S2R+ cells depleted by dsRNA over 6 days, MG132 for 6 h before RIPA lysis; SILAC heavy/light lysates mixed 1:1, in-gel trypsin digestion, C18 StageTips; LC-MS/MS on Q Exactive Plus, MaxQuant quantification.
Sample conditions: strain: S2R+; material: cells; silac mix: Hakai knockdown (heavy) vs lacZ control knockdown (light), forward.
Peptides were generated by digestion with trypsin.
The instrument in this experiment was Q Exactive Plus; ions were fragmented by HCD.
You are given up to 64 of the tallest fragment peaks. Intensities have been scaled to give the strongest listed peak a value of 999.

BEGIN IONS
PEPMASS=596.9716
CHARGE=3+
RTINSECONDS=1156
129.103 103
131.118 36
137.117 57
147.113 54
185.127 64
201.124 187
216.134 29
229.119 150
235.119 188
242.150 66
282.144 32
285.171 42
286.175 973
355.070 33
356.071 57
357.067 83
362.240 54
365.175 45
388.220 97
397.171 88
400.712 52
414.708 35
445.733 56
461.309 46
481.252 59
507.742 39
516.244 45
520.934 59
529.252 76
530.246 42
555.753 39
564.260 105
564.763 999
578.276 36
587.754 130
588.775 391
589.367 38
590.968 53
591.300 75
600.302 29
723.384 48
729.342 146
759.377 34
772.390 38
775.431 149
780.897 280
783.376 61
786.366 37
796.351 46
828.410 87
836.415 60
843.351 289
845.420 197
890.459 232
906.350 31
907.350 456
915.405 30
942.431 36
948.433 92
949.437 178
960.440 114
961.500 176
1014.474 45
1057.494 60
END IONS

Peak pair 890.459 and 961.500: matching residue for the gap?
Subtraction gives 71.041, which matches the residue mass of alanine (A) (71.037).

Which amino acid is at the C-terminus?
Residue: lysine (K).

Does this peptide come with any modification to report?
Yes. To be listed: deamidation on N9.

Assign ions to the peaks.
{"y1": 147.113, "y3": 362.240, "y4": 461.309, "y5": 589.367, "y7": 775.431, "y7²⁺": 388.220, "y8": 890.459, "y8²⁺": 445.733, "y9": 961.500, "y9²⁺": 481.252, "y13²⁺": 723.384, "y14²⁺": 780.897, "y14³⁺": 520.934, "y15²⁺": 845.420, "b2": 229.119, "b6": 729.342, "b6²⁺": 365.175, "b7": 828.410, "b7²⁺": 414.708, "b9": 1014.474, "b9²⁺": 507.742, "y1-H2O": 129.103, "y14-NH3²⁺": 772.390, "y15-H2O²⁺": 836.415, "a2": 201.124, "prec-H2O³⁺": 590.968, "prec-NH3³⁺": 591.300}

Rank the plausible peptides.
VEDKEQVAN[Deamidated]GEQVSKK
Assignment confidence: 99%